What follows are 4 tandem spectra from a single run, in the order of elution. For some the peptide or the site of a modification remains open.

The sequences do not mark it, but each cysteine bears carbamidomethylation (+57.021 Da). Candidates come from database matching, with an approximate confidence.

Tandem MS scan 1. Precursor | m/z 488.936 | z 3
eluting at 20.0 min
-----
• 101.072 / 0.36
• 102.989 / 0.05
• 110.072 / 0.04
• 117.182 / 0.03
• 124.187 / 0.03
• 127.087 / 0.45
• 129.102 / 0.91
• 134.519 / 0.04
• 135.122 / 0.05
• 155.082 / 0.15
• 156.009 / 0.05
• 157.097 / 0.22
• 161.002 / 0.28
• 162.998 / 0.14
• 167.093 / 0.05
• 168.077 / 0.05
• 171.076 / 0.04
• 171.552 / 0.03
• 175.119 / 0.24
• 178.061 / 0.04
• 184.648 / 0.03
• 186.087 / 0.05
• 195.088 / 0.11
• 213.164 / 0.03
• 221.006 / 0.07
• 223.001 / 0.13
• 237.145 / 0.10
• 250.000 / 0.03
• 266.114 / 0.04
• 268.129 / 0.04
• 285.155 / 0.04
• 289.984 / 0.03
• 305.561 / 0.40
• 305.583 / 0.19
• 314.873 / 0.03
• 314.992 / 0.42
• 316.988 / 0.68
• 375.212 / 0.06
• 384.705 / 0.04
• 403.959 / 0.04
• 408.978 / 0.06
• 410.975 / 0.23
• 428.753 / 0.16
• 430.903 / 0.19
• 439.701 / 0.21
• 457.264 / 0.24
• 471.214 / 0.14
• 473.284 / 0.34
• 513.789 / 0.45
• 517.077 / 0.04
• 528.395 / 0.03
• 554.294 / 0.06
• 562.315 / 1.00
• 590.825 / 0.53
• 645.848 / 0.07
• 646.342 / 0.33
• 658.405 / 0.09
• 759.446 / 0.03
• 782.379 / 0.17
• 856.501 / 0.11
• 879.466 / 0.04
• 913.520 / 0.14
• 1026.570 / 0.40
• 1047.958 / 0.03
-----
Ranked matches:
  GVQGPP[+15.9949]GPTGKP[+15.9949]GKR - fair, 75%
Fragment annotation:
-----
• 101.072 / 0.36 [immonium Q]
• 102.989 / 0.05 [?]
• 110.072 / 0.04 [?]
• 117.182 / 0.03 [?]
• 124.187 / 0.03 [?]
• 127.087 / 0.45 [int GP-CO]
• 129.102 / 0.91 [a2]
• 134.519 / 0.04 [?]
• 135.122 / 0.05 [?]
• 155.082 / 0.15 [int GP]
• 156.009 / 0.05 [?]
• 157.097 / 0.22 [b2]
• 161.002 / 0.28 [?]
• 162.998 / 0.14 [?]
• 167.093 / 0.05 [?]
• 168.077 / 0.05 [?]
• 171.076 / 0.04 [int P[+15.9949]G]
• 171.552 / 0.03 [?]
• 175.119 / 0.24 [y1]
• 178.061 / 0.04 [?]
• 184.648 / 0.03 [?]
• 186.087 / 0.05 [int QG]
• 195.088 / 0.11 [?]
• 213.164 / 0.03 [?]
• 221.006 / 0.07 [?]
• 223.001 / 0.13 [?]
• 237.145 / 0.10 [y4²⁺]
• 250.000 / 0.03 [?]
• 266.114 / 0.04 [?]
• 268.129 / 0.04 [b3-NH3]
• 285.155 / 0.04 [b3]
• 289.984 / 0.03 [?]
• 305.561 / 0.40 [?]
• 305.583 / 0.19 [?]
• 314.873 / 0.03 [?]
• 314.992 / 0.42 [?]
• 316.988 / 0.68 [?]
• 375.212 / 0.06 [?]
• 384.705 / 0.04 [?]
• 403.959 / 0.04 [?]
• 408.978 / 0.06 [?]
• 410.975 / 0.23 [?]
• 428.753 / 0.16 [y8²⁺]
• 430.903 / 0.19 [?]
• 439.701 / 0.21 [?]
• 457.264 / 0.24 [y9²⁺]
• 471.214 / 0.14 [?]
• 473.284 / 0.34 [y4]
• 513.789 / 0.45 [y10²⁺]
• 517.077 / 0.04 [?]
• 528.395 / 0.03 [?]
• 554.294 / 0.06 [int P[+15.9949]GPTGK]
• 562.315 / 1.00 [y11²⁺]
• 590.825 / 0.53 [y12²⁺]
• 645.848 / 0.07 [b14²⁺]
• 646.342 / 0.33 [y13-NH3²⁺]
• 658.405 / 0.09 [y6]
• 759.446 / 0.03 [y7]
• 782.379 / 0.17 [?]
• 856.501 / 0.11 [y8]
• 879.466 / 0.04 [?]
• 913.520 / 0.14 [y9]
• 1026.570 / 0.40 [y10]
• 1047.958 / 0.03 [?]
-----

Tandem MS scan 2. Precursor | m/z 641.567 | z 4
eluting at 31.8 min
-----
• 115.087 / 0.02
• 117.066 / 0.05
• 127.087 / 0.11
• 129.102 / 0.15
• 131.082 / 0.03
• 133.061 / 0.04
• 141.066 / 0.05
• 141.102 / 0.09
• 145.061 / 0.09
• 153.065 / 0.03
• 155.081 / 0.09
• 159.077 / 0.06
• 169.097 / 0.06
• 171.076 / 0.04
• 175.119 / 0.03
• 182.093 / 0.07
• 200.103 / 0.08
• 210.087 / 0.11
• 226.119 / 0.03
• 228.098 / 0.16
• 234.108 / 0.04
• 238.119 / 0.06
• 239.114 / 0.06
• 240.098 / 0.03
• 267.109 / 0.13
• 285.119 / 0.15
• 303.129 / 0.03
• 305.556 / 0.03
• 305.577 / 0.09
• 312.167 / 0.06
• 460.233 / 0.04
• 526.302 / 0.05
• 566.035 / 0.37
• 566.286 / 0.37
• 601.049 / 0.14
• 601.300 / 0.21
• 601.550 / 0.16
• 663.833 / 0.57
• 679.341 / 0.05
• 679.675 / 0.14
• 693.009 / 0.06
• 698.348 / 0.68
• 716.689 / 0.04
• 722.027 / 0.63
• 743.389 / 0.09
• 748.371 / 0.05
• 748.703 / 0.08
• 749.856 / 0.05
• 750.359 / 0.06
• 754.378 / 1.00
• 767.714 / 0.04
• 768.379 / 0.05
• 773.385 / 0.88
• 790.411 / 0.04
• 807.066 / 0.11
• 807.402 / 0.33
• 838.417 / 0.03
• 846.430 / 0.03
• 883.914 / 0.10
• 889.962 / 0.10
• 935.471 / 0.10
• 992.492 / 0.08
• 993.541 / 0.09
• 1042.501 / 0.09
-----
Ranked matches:
  GSTGPAGIRGPNGDAGRP[+15.9949]GEP[+15.9949]GLMGPR - tentative, 60%
Fragment annotation:
-----
• 115.087 / 0.02 [?]
• 117.066 / 0.05 [a2]
• 127.087 / 0.11 [int GP-CO]
• 129.102 / 0.15 [?]
• 131.082 / 0.03 [int TG-CO]
• 133.061 / 0.04 [?]
• 141.066 / 0.05 [int TG-H2O]
• 141.102 / 0.09 [int PA-CO]
• 145.061 / 0.09 [b2]
• 153.065 / 0.03 [?]
• 155.081 / 0.09 [int GP]
• 159.077 / 0.06 [int TG]
• 169.097 / 0.06 [int PA]
• 171.076 / 0.04 [int P[+15.9949]G]
• 175.119 / 0.03 [y1]
• 182.093 / 0.07 [?]
• 200.103 / 0.08 [?]
• 210.087 / 0.11 [?]
• 226.119 / 0.03 [int GPA]
• 228.098 / 0.16 [b3-H2O]
• 234.108 / 0.04 [?]
• 238.119 / 0.06 [?]
• 239.114 / 0.06 [?]
• 240.098 / 0.03 [?]
• 267.109 / 0.13 [?]
• 285.119 / 0.15 [b4-H2O]
• 303.129 / 0.03 [b4]
• 305.556 / 0.03 [?]
• 305.577 / 0.09 [?]
• 312.167 / 0.06 [y3-NH3]
• 460.233 / 0.04 [y4]
• 526.302 / 0.05 [?]
• 566.035 / 0.37 [?]
• 566.286 / 0.37 [?]
• 601.049 / 0.14 [?]
• 601.300 / 0.21 [?]
• 601.550 / 0.16 [?]
• 663.833 / 0.57 [y13²⁺]
• 679.341 / 0.05 [y20³⁺]
• 679.675 / 0.14 [?]
• 693.009 / 0.06 [?]
• 698.348 / 0.68 [y21³⁺]
• 716.689 / 0.04 [?]
• 722.027 / 0.63 [y22³⁺]
• 743.389 / 0.09 [y7]
• 748.371 / 0.05 [?]
• 748.703 / 0.08 [?]
• 749.856 / 0.05 [y15²⁺]
• 750.359 / 0.06 [y15²⁺ M+1]
• 754.378 / 1.00 [y23³⁺]
• 767.714 / 0.04 [?]
• 768.379 / 0.05 [?]
• 773.385 / 0.88 [y24³⁺]
• 790.411 / 0.04 [?]
• 807.066 / 0.11 [y25³⁺]
• 807.402 / 0.33 [?]
• 838.417 / 0.03 [?]
• 846.430 / 0.03 [?]
• 883.914 / 0.10 [y18²⁺]
• 889.962 / 0.10 [?]
• 935.471 / 0.10 [?]
• 992.492 / 0.08 [?]
• 993.541 / 0.09 [?]
• 1042.501 / 0.09 [y10]
-----

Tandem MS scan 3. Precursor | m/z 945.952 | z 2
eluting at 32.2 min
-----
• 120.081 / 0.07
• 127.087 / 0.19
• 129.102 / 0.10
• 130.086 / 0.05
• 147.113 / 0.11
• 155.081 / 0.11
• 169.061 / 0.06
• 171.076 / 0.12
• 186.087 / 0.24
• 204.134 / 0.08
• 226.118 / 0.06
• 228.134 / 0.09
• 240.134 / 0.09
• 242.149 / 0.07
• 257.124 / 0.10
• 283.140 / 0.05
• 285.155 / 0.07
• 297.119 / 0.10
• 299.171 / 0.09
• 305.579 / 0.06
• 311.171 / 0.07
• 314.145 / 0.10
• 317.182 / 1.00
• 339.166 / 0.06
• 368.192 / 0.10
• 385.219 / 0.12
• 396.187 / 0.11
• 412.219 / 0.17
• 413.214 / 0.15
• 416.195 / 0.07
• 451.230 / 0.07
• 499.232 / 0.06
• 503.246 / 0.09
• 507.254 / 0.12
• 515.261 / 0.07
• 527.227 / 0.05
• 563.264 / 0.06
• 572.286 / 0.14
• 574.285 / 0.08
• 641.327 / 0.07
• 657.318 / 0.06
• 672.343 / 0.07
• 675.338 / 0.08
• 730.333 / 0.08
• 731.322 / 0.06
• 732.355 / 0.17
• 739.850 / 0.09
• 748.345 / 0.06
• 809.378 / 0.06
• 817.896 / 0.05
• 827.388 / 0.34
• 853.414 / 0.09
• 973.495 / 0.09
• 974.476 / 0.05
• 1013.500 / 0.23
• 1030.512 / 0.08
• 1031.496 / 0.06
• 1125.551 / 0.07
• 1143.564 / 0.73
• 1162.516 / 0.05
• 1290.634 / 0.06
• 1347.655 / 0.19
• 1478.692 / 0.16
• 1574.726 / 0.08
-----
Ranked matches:
  GQAGVMGFP[+15.9949]GP[+15.9949]KGTAGEP[+15.9949]GK - fair, 75%
Fragment annotation:
-----
• 120.081 / 0.07 [immonium F]
• 127.087 / 0.19 [?]
• 129.102 / 0.10 [y1-H2O]
• 130.086 / 0.05 [y1-NH3]
• 147.113 / 0.11 [y1]
• 155.081 / 0.11 [?]
• 169.061 / 0.06 [b2-NH3]
• 171.076 / 0.12 [int P[+15.9949]G]
• 186.087 / 0.24 [b2]
• 204.134 / 0.08 [y2]
• 226.118 / 0.06 [?]
• 228.134 / 0.09 [int AGV]
• 240.134 / 0.09 [?]
• 242.149 / 0.07 [int P[+15.9949]K]
• 257.124 / 0.10 [b3]
• 283.140 / 0.05 [?]
• 285.155 / 0.07 [?]
• 297.119 / 0.10 [b4-NH3]
• 299.171 / 0.09 [y3-H2O]
• 305.579 / 0.06 [?]
• 311.171 / 0.07 [?]
• 314.145 / 0.10 [b4]
• 317.182 / 1.00 [y3]
• 339.166 / 0.06 [?]
• 368.192 / 0.10 [?]
• 385.219 / 0.12 [a5]
• 396.187 / 0.11 [b5-NH3]
• 412.219 / 0.17 [int P[+15.9949]GP[+15.9949]K]
• 413.214 / 0.15 [b5]
• 416.195 / 0.07 [?]
• 451.230 / 0.07 [?]
• 499.232 / 0.06 [?]
• 503.246 / 0.09 [y5]
• 507.254 / 0.12 [?]
• 515.261 / 0.07 [?]
• 527.227 / 0.05 [b6-NH3]
• 563.264 / 0.06 [?]
• 572.286 / 0.14 [y12²⁺]
• 574.285 / 0.08 [y6]
• 641.327 / 0.07 [?]
• 657.318 / 0.06 [y7-H2O]
• 672.343 / 0.07 [?]
• 675.338 / 0.08 [?]
• 730.333 / 0.08 [b8-H2O]
• 731.322 / 0.06 [b8-NH3]
• 732.355 / 0.17 [y8]
• 739.850 / 0.09 [y15²⁺]
• 748.345 / 0.06 [b8]
• 809.378 / 0.06 [y17-NH3²⁺]
• 817.896 / 0.05 [y17²⁺]
• 827.388 / 0.34 [?]
• 853.414 / 0.09 [y18²⁺]
• 973.495 / 0.09 [y10]
• 974.476 / 0.05 [?]
• 1013.500 / 0.23 [?]
• 1030.512 / 0.08 [y11]
• 1031.496 / 0.06 [?]
• 1125.551 / 0.07 [y12-H2O]
• 1143.564 / 0.73 [y12]
• 1162.516 / 0.05 [?]
• 1290.634 / 0.06 [y13]
• 1347.655 / 0.19 [y14]
• 1478.692 / 0.16 [y15]
• 1574.726 / 0.08 [b17]
-----

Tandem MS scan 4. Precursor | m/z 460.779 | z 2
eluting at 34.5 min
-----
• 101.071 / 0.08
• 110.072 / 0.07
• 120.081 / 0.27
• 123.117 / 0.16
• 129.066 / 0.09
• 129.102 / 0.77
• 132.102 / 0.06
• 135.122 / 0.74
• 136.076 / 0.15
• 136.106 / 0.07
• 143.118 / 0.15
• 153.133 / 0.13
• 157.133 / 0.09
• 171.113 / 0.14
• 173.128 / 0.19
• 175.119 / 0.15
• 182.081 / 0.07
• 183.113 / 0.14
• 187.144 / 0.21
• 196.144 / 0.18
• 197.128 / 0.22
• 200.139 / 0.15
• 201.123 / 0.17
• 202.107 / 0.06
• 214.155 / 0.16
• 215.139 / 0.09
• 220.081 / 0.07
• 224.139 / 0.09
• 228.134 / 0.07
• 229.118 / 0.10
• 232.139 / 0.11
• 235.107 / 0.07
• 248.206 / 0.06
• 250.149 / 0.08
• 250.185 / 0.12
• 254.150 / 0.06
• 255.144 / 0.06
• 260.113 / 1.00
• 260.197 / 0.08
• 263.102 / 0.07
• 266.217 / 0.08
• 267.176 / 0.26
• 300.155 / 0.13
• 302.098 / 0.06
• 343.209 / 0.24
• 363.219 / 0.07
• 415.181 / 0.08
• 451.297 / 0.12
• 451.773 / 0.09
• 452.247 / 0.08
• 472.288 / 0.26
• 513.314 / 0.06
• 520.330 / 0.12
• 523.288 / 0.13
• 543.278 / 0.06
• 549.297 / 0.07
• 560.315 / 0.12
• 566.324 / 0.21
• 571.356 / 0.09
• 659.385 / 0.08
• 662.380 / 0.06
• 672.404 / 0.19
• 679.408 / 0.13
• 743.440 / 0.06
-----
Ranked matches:
  QIIDAINK[+6.0201] - firm, 99%
Fragment annotation:
-----
• 101.071 / 0.08 [a1]
• 110.072 / 0.07 [?]
• 120.081 / 0.27 [?]
• 123.117 / 0.16 [?]
• 129.066 / 0.09 [?]
• 129.102 / 0.77 [?]
• 132.102 / 0.06 [?]
• 135.122 / 0.74 [y1-H2O]
• 136.076 / 0.15 [?]
• 136.106 / 0.07 [y1-NH3]
• 143.118 / 0.15 [?]
• 153.133 / 0.13 [y1]
• 157.133 / 0.09 [?]
• 171.113 / 0.14 [?]
• 173.128 / 0.19 [?]
• 175.119 / 0.15 [?]
• 182.081 / 0.07 [?]
• 183.113 / 0.14 [?]
• 187.144 / 0.21 [?]
• 196.144 / 0.18 [?]
• 197.128 / 0.22 [?]
• 200.139 / 0.15 [?]
• 201.123 / 0.17 [?]
• 202.107 / 0.06 [?]
• 214.155 / 0.16 [a2]
• 215.139 / 0.09 [?]
• 220.081 / 0.07 [?]
• 224.139 / 0.09 [b2-H2O]
• 228.134 / 0.07 [?]
• 229.118 / 0.10 [?]
• 232.139 / 0.11 [?]
• 235.107 / 0.07 [?]
• 248.206 / 0.06 [?]
• 250.149 / 0.08 [y2-NH3]
• 250.185 / 0.12 [?]
• 254.150 / 0.06 [?]
• 255.144 / 0.06 [?]
• 260.113 / 1.00 [?]
• 260.197 / 0.08 [?]
• 263.102 / 0.07 [?]
• 266.217 / 0.08 [?]
• 267.176 / 0.26 [y2]
• 300.155 / 0.13 [?]
• 302.098 / 0.06 [?]
• 343.209 / 0.24 [?]
• 363.219 / 0.07 [?]
• 415.181 / 0.08 [?]
• 451.297 / 0.12 [y4]
• 451.773 / 0.09 [precursor-H2O²⁺]
• 452.247 / 0.08 [b4-H2O]
• 472.288 / 0.26 [?]
• 513.314 / 0.06 [?]
• 520.330 / 0.12 [?]
• 523.288 / 0.13 [b5-H2O]
• 543.278 / 0.06 [?]
• 549.297 / 0.07 [y5-NH3]
• 560.315 / 0.12 [?]
• 566.324 / 0.21 [y5]
• 571.356 / 0.09 [?]
• 659.385 / 0.08 [?]
• 662.380 / 0.06 [y6-NH3]
• 672.404 / 0.19 [?]
• 679.408 / 0.13 [y6]
• 743.440 / 0.06 [?]
-----

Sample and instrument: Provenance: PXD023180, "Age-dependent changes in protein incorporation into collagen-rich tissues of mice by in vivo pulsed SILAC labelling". Organism: Mus musculus. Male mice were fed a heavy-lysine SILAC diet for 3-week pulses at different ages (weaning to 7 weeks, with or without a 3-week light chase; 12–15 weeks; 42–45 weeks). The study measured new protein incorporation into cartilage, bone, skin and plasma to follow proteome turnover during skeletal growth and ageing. The sample: treatment: pulsed SILAC heavy lysine diet. The enzyme used for digestion was trypsin. MS/MS fragmentation: HCD.